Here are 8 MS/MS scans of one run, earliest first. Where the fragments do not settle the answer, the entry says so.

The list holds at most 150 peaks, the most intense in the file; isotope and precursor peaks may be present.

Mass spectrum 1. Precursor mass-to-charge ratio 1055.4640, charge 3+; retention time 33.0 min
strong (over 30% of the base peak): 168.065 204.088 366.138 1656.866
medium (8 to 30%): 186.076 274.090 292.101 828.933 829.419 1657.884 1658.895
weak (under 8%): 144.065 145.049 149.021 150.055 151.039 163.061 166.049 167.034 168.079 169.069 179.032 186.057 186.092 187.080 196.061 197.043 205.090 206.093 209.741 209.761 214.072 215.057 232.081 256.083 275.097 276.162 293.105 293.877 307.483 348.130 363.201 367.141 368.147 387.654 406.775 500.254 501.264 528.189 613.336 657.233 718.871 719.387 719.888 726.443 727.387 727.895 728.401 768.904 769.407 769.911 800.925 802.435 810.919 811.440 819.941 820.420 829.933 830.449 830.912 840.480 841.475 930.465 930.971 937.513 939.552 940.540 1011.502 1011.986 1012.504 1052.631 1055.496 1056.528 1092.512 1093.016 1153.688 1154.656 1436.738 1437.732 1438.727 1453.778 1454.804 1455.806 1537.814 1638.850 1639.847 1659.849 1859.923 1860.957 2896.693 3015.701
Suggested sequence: GN[Glycan:HexNAc3Hex5NeuAc1]ETIVNLIHSTR, 90%
Molecular formula: C126H210N24O69 | Error: +1.3 ppm | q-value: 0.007
Marked peaks: oxonium HexNAc fragment = 144.065, oxonium HexNAc-2H2O = 168.065, oxonium HexNAc-2H2O M+1 = 169.069, oxonium HexNAc-H2O = 186.076, oxonium HexNAc-H2O M+1 = 187.080, oxonium HexNAc = 204.088, oxonium HexNAc M+1 = 205.090, oxonium HexNAc M+2 = 206.093, oxonium NeuAc-H2O = 274.090, oxonium NeuAc-H2O M+1 = 275.097, oxonium NeuAc = 292.101, oxonium NeuAc M+1 = 293.105, y(3) = 363.201, oxonium HexHexNAc = 366.138, oxonium HexHexNAc M+1 = 367.141, oxonium HexHexNAc M+2 = 368.147, y(4) = 500.254, oxonium Hex2HexNAc = 528.189, y(5) = 613.336, Y0 2+ = 727.387, Y0 2+ M+1 = 727.895, Y0 2+ M+2 = 728.401, Y1 2+ = 828.933, y(7) = 840.480, Y2 2+ = 930.465, Y2 2+ M+1 = 930.971, y(8) = 939.552, Y3 2+ = 1011.502, Y4 2+ = 1092.512, Y4 2+ M+1 = 1093.016, y(10) = 1153.688, Y0 = 1453.778, Y1 = 1656.866

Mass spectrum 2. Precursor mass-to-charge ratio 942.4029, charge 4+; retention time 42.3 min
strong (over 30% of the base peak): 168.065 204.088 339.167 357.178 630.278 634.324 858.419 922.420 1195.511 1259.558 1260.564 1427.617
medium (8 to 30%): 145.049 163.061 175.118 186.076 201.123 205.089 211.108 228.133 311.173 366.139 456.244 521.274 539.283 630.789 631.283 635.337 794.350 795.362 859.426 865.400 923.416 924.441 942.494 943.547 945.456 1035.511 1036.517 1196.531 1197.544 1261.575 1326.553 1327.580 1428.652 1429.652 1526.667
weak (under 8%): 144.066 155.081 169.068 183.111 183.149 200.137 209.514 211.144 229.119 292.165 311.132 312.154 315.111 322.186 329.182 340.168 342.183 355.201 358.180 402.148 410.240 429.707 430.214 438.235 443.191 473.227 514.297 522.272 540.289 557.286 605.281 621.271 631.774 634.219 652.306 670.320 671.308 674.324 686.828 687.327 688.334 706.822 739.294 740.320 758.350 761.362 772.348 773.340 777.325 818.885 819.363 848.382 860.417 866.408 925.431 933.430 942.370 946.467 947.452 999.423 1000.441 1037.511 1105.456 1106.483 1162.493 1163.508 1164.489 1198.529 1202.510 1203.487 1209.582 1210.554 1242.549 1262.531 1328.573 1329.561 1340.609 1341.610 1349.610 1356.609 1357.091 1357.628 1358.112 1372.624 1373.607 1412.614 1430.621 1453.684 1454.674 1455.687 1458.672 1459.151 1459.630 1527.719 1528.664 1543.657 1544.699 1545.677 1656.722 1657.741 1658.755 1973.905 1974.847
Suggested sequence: no peptide assigned

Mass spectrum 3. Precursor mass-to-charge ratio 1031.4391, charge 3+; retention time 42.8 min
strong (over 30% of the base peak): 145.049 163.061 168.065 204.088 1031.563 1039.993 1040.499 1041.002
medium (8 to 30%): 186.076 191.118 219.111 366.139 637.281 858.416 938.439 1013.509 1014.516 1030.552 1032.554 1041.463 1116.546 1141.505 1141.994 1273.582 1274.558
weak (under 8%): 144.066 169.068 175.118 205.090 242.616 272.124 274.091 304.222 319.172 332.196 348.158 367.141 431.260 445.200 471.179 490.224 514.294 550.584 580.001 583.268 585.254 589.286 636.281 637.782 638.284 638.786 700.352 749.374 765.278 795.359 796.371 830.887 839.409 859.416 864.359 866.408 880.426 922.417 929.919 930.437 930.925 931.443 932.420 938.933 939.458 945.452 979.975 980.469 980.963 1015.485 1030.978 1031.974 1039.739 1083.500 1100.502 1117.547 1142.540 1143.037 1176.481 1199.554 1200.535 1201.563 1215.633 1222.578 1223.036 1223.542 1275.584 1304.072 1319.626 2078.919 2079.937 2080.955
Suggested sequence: FAEAAC[Carbamidomethyl]DVVHVMLN[Glycan:HexNAc2Hex5]GSR, 90%
Molecular formula: C125H202N26O60S2 | Error: -1.3 ppm | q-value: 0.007
Marked peaks: oxonium HexNAc fragment = 144.066, oxonium HexNAc-2H2O = 168.065, oxonium HexNAc-2H2O M+1 = 169.068, y(1) = 175.118, oxonium HexNAc-H2O = 186.076, a(2) = 191.118, oxonium HexNAc = 204.088, oxonium HexNAc M+1 = 205.090, b(2) = 219.111, AEA internal = 272.124, y(3) = 319.172, b(3) = 348.158, oxonium HexHexNAc = 366.139, oxonium HexHexNAc M+1 = 367.141, b(5) = 490.224, b(7) = 765.278, b(8) = 864.359, Y0 2+ = 938.439, Y0 2+ M+1 = 938.933, Y1 2+ = 1039.993, Y1 2+ M+1 = 1040.499, Y1 2+ M+2 = 1041.002, b(10) = 1100.502, Y2 2+ = 1141.505, b(11) = 1199.554

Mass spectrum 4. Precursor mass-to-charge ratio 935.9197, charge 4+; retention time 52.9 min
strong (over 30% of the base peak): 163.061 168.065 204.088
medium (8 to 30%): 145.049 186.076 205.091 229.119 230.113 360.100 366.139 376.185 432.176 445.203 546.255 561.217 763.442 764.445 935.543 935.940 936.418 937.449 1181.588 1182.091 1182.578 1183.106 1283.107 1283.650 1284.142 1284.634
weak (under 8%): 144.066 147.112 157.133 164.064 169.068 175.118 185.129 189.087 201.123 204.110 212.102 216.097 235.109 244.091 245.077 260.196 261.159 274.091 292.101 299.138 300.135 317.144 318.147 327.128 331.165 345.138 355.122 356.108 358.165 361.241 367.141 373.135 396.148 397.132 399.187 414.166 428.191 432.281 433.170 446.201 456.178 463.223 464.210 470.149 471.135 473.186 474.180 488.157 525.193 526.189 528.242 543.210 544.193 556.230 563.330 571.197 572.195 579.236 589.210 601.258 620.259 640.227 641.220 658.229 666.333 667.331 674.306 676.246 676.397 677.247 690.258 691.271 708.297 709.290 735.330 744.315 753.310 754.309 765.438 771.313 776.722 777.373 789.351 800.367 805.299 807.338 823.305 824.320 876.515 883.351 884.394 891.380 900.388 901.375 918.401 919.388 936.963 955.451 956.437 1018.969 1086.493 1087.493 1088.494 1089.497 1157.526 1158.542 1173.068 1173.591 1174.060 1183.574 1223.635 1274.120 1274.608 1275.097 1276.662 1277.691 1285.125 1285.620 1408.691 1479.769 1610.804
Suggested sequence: LAGTWHSMAMATNNISLMATLK plus an N-glycan near 1378 Da; its composition is open, 90%
Marked peaks: oxonium HexNAc fragment = 144.066, y(1) = 147.112, oxonium HexNAc-2H2O = 168.065, oxonium HexNAc-2H2O M+1 = 169.068, b(2) = 185.129, oxonium HexNAc-H2O = 186.076, oxonium HexNAc = 204.088, oxonium HexNAc M+1 = 205.091, AGT-H2O internal = 212.102, AGT internal = 230.113, y(2) = 260.196, y(3) = 361.241, oxonium HexHexNAc = 366.139, oxonium HexHexNAc M+1 = 367.141, y(4) = 432.281, y(5) = 563.330, b(6) = 666.333, b(6) M+1 = 667.331, y(6) = 676.397, b(14)-NH3 2+ = 735.330, y(7) = 763.442, y(7) M+1 = 764.445, b(15) 2+ = 800.367, y(8) = 876.515, b(8) = 884.394, b(9) = 955.451, b(10) = 1086.493, b(10) M+1 = 1087.493, b(10) M+2 = 1088.494, b(10) M+3 = 1089.497, b(11) = 1157.526, Y0 2+ = 1181.588, Y0 2+ M+1 = 1182.091, Y1 2+ = 1283.107

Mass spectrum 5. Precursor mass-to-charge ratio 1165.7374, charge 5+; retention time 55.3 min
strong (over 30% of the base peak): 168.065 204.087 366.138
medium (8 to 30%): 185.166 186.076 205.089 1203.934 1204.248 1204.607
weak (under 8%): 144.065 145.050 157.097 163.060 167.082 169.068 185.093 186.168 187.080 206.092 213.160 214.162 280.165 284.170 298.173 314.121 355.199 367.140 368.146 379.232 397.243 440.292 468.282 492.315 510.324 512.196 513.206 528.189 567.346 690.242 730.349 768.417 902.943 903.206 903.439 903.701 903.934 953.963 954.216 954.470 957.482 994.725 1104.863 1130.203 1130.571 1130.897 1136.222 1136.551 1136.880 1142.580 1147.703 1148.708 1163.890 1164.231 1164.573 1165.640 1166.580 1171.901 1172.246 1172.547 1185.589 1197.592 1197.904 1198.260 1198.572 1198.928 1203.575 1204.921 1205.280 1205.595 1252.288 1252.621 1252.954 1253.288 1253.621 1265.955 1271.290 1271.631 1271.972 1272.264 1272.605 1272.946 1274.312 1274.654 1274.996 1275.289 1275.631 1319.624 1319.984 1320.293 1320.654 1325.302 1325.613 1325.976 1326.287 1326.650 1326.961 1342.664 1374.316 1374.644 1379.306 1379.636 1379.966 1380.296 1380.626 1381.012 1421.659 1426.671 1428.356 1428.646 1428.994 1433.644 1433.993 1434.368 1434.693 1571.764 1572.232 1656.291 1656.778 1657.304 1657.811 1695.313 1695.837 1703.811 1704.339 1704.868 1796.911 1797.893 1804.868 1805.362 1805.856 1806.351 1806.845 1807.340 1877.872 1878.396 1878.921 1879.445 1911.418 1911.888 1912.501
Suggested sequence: unknown

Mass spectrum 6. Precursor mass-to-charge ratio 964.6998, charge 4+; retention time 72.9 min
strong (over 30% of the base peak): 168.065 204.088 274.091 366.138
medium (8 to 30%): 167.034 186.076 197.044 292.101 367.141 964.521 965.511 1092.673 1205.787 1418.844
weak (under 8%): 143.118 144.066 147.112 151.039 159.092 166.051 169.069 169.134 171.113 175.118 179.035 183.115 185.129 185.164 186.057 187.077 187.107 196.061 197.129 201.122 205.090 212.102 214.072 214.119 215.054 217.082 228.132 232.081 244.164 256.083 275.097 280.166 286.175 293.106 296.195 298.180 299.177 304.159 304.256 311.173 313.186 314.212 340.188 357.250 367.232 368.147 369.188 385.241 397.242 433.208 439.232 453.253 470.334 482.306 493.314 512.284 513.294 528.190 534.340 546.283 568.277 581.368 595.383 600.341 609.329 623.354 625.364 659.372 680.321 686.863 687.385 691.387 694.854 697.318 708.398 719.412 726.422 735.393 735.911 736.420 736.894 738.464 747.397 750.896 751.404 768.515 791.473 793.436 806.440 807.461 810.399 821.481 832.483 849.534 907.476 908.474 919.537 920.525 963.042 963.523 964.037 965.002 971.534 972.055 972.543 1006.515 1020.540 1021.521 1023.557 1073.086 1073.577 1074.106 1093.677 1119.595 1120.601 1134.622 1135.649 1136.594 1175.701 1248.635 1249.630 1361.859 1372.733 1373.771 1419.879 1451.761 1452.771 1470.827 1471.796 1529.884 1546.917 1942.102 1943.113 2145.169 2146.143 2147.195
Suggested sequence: VPVTLALN[Glycan:HexNAc4Hex5NeuAc1]NTLFLIEER, 90%
Molecular formula: C162H267N27O79 | Error: -0.1 ppm | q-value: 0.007
Marked peaks: oxonium HexNAc fragment = 144.066, oxonium HexNAc-2H2O = 168.065, oxonium HexNAc-2H2O M+1 = 169.069, y(1) = 175.118, VT-H2O internal = 183.115, LA internal = 185.129, oxonium HexNAc-H2O = 186.076, oxonium HexNAc-H2O M+1 = 187.077, b(2) = 197.129, VT internal = 201.122, oxonium HexNAc = 204.088, oxonium HexNAc M+1 = 205.090, LN internal = 228.132, oxonium NeuAc-H2O = 274.091, oxonium NeuAc-H2O M+1 = 275.097, TLA internal = 286.175, oxonium NeuAc = 292.101, oxonium NeuAc M+1 = 293.106, b(3) = 296.195, y(2) = 304.159, oxonium HexHexNAc = 366.138, oxonium HexHexNAc M+1 = 367.141, oxonium HexHexNAc M+2 = 368.147, b(4) = 397.242, y(3) = 433.208, oxonium Hex2HexNAc = 528.190, y(4) = 546.283, b(6) = 581.368, PVTLAL internal = 595.383, y(5) = 659.372, y(6) = 806.440, y(7) = 919.537, Y1 2+ = 1073.086, y(9) = 1134.622, Y0 = 1942.102, Y0 M+1 = 1943.113, Y1 = 2145.169

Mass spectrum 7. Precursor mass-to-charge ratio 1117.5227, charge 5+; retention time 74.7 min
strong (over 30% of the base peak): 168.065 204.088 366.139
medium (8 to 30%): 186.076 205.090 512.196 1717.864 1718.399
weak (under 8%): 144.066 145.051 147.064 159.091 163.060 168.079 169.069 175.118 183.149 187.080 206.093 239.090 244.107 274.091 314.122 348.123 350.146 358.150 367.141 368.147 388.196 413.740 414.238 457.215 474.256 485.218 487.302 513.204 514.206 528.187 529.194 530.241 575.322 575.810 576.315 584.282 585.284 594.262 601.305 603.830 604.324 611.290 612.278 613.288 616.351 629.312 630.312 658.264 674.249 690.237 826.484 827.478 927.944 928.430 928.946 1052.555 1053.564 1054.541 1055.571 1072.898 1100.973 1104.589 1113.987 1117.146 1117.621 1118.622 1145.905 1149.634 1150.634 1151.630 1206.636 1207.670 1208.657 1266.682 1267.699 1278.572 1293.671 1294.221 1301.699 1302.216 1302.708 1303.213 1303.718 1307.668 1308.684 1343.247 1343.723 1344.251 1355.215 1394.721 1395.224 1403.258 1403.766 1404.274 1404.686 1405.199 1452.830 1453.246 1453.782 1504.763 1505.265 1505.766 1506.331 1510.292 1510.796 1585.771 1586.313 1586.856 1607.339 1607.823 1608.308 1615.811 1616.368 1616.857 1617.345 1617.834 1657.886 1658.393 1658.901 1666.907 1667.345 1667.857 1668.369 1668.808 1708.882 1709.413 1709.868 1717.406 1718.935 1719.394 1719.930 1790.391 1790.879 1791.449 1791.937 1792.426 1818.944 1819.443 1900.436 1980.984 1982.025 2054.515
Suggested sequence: no peptide assigned

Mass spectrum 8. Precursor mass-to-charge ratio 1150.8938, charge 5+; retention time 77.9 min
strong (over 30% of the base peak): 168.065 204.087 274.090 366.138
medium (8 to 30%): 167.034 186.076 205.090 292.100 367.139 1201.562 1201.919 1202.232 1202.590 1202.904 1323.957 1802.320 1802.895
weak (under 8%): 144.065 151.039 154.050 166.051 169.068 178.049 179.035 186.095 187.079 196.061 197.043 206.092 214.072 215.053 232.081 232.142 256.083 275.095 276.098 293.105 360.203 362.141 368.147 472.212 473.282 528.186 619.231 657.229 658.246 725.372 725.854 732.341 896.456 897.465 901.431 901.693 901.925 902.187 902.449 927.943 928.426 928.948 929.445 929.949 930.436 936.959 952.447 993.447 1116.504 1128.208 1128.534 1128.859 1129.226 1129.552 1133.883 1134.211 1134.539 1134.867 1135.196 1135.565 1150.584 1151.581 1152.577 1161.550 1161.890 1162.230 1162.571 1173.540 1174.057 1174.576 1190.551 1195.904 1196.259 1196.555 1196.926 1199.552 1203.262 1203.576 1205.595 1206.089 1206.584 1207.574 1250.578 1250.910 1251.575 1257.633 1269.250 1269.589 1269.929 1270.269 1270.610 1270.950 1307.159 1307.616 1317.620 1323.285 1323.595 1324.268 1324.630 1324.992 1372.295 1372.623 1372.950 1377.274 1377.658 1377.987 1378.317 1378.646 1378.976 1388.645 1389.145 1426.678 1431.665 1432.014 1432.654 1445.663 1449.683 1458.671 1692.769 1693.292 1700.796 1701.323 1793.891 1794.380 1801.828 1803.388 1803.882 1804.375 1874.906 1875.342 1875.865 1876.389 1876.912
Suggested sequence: AREDIFMETLKDIVEYYNDSNGSHVLQGR with an N-glycan of composition HexNAc4Hex5Fuc1NeuAc2 (+2350.830 Da) (unlocalised), 90%
Marked peaks: oxonium HexNAc fragment = 144.065, oxonium HexNAc-2H2O = 168.065, oxonium HexNAc-2H2O M+1 = 169.068, oxonium HexNAc-H2O = 186.076, oxonium HexNAc-H2O M+1 = 187.079, oxonium HexNAc = 204.087, oxonium HexNAc M+1 = 205.090, oxonium HexNAc M+2 = 206.092, y(2) = 232.142, oxonium NeuAc-H2O = 274.090, oxonium NeuAc-H2O M+1 = 275.095, oxonium NeuAc-H2O M+2 = 276.098, oxonium NeuAc = 292.100, oxonium NeuAc M+1 = 293.105, y(3) = 360.203, oxonium HexHexNAc = 366.138, oxonium HexHexNAc M+1 = 367.139, b(4) = 472.212, y(4) = 473.282, oxonium Hex2HexNAc = 528.186, oxonium HexHexNAcNeuAc = 657.229, Y1 4+ = 901.431, Y0 3+ = 1133.883, Y0 3+ M+1 = 1134.211, Y0 3+ M+2 = 1134.539, Y0 3+ M+3 = 1134.867, b(19) 2+ = 1173.540, Y1 3+ = 1201.562, b(10) = 1206.584, Y2 3+ = 1269.250, Y2 3+ M+1 = 1269.589, Y2 3+ M+2 = 1269.929, Y2 3+ M+3 = 1270.269, Y3 3+ = 1323.285, b(12)-H2O = 1431.665, b(12)-NH3 = 1432.654, b(12) = 1449.683, Y1 2+ = 1801.828, Y1 2+ M+1 = 1802.320, Y1+Fuc 2+ = 1874.906

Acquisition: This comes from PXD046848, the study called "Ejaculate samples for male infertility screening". The origin of the sample is Homo sapiens. The sample: material: seminal plasma; clinical group: healthy normozoospermic fertile. Proteins were cut into peptides with trypsin. Mass spectrometer used: Q Exactive HF.